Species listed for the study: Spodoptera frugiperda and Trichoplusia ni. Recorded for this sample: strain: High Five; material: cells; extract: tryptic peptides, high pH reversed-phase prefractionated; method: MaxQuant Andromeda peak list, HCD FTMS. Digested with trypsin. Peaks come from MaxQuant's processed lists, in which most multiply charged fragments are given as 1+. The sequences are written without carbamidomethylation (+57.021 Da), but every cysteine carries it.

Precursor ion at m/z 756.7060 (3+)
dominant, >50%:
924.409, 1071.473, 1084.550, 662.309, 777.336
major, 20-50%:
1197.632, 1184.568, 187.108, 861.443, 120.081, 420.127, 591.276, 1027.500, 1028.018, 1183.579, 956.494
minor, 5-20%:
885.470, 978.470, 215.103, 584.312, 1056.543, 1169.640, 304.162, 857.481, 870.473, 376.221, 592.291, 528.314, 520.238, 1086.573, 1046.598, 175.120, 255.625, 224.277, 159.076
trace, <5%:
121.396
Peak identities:
y1: 175.120
y2: 304.162
y4: 520.238
y5: 591.276
y6: 662.309
y7: 777.336
y8: 924.409
y9: 1071.473
y10: 1184.568
y18²⁺: 1027.500
b2: 215.103
b5: 584.312
b8: 885.470
b9: 956.494
b10: 1084.550
b11: 1197.632
a2: 187.108
a11: 1169.640
internal AS: 159.076
immonium F: 120.081
Call: DVVNRPGFAQLFFDAASEER
Est. probability: 99%
PTMs: none; Formula: C101H150N28O32; Precursor error: -0.4 ppm; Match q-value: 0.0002; Neutral mass: 2267.096 Da